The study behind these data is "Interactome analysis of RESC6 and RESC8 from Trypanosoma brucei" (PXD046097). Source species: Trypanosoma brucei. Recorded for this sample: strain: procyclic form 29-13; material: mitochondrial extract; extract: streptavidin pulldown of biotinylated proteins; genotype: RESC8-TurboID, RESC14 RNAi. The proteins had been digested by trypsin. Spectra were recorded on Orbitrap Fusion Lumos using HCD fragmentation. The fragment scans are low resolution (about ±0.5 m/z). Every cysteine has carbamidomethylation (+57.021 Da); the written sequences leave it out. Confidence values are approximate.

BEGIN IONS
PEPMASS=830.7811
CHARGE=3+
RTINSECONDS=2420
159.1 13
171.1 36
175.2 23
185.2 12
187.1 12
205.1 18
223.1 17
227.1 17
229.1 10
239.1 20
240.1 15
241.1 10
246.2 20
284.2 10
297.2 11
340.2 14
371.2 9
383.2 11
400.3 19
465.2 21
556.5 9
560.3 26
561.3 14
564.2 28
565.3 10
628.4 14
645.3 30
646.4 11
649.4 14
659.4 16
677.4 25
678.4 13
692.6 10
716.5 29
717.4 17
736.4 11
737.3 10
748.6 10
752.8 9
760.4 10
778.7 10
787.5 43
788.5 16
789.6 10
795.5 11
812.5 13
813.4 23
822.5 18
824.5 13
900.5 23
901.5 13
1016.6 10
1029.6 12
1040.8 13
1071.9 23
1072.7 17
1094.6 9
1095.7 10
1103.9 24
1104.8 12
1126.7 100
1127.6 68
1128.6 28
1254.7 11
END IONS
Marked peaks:
- y(1) +R, 175.2
- y(2) +A, 246.2
- y(4) +PG, 400.3
- y(7) +GST, 645.3
- y(8) +A, 716.5
- y(9) +A, 787.5
- y(10) +L, 900.5
- y(11) +E, 1029.6
- y(12) +P, 1126.7
- y(13) +K, 1254.7
- y(21)(2+), 1103.9
- y(21)(3+), 736.4
- b(2) +AV, 171.1
- b(3) +I, 284.2
- b(7), 748.6
- b(14)(2+), 795.5
- y(2)-NH3, 229.1
- y(4)-NH3, 383.2
- b(21)(2+) or y(21)-H2O(2+), 1094.6
- prec-H2O(3+), 824.5
- y(7) M+1, 646.4
- y(8) M+1, 717.4
- y(9) M+1, 788.5
- y(10) M+1, 901.5
- y(12) M+1, 1127.6
Peptide candidates:
1. AVIPTHEVLM(ox)QKPELAAGSTPGAR picked at isotope +1 85%
2. AVIPTHEVLM(ox)Q(deam)KPELAAGSTPGAR 5%
The 1 Da shift has two readings: isotope or deamidation.
Modified residues: oxidation on M10
Theoretical neutral mass: 2488.3108 Da
Bond coverage: 13 of 23
Precursor neutral mass: 2489.321 Da (M+1 peak)